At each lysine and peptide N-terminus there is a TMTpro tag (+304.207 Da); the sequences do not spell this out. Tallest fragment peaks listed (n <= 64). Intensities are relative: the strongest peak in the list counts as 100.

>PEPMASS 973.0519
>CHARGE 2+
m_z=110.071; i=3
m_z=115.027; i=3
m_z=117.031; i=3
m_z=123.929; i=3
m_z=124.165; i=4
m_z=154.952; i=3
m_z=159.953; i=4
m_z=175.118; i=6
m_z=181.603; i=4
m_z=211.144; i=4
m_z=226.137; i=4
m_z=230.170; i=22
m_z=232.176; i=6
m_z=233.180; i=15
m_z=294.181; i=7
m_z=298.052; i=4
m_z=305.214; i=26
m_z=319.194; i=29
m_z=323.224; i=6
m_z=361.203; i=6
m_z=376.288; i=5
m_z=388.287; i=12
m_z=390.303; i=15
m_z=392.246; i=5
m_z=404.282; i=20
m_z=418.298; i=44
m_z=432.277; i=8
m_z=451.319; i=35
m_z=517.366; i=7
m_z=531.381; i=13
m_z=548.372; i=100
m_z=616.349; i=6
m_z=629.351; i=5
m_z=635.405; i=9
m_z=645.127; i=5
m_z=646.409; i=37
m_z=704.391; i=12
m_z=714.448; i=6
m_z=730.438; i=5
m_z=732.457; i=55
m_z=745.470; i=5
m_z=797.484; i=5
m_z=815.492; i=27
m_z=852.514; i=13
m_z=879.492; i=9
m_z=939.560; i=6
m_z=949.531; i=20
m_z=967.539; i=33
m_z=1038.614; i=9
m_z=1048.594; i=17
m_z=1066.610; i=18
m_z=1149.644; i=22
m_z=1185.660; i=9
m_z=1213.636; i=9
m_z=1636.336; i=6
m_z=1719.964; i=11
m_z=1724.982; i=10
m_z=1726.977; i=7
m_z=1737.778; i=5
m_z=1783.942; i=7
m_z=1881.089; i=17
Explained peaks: {"451.32": "y1", "548.37": "y2", "635.41": "y3", "732.46": "y4", "879.49": "y5", "418.30": "b1", "531.38": "b2", "646.41": "b3", "967.54": "b6", "1066.61": "b7", "1213.64": "b8", "714.45": "y4-18", "815.49": "y5-64", "949.53": "b6-18", "1048.59": "b7-18", "1149.64": "b8-64", "390.30": "a1", "1038.61": "a7", "305.21": "tag ion"}
Candidates:
1. ILN[Deamidated]SFSVM[Oxidation]PSPK	99%
Modifications: deamidation on N3 and oxidation on M8 | Precursor error: +0.3 ppm | Explained intensity: 61% | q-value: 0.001 | From protein: Tubulin beta-1 chain (Tubb1, A2AQ07) | Residues: 163-174 | Species: Mus musculus

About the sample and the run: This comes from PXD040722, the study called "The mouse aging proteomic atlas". This one is from Mus musculus. Recorded for this sample: strain: C57BL/6J; genotype: wild type; mixed in run: ages 6, 15, 24 and 30 months. Protein cleavage by trypsin. Spectrometer: Orbitrap Fusion Lumos.